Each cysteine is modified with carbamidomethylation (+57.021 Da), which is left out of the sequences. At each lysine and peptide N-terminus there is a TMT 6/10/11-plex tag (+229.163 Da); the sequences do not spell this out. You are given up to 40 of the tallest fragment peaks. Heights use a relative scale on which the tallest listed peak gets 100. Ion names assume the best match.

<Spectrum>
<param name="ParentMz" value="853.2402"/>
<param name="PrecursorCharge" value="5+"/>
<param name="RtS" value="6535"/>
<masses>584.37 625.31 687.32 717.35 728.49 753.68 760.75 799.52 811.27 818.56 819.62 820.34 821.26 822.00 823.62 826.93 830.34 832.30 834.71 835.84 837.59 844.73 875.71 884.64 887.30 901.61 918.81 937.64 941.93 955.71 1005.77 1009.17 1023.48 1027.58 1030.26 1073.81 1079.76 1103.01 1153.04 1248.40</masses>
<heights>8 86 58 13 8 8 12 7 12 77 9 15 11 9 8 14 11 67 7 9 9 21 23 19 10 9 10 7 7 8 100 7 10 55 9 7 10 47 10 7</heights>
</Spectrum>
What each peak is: b10 2+ = 625.31, y9 = 717.35, y10 = 830.34, b13 2+ or b21 3+ = 875.71, y18 2+ = 884.64, b22 3+ = 918.81, y19 2+ = 941.93, y28 3+ = 1005.77, b16 2+ = 1030.26, b26 3+ = 1079.76, y22 2+ = 1103.01
Possible sequences: {"NRPPLPAGTN(+0.98)SKGPPDFSSDEEREPTPVLGSGAAAAGR": "speculative", "N(+0.98)RPPLPAGTNSKGPPDFSSDEEREPTPVLGSGAAAAGR": "speculative"}
Neutral mass: 4261.165 Da

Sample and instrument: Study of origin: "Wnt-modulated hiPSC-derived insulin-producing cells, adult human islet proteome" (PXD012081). The sample was sourced from Homo sapiens. Recorded for this sample: run type: fraction series; material: hiPSC-derived pancreatic endocrine cells and adult pancreatic islets (mixed in TMT pool); extract: basic pH reversed-phase peptide fraction. The proteins underwent trypsin digestion. Fragment spectra were generated by CID and measured on Orbitrap Fusion. Expect fragment mass errors of up to 0.5 m/z.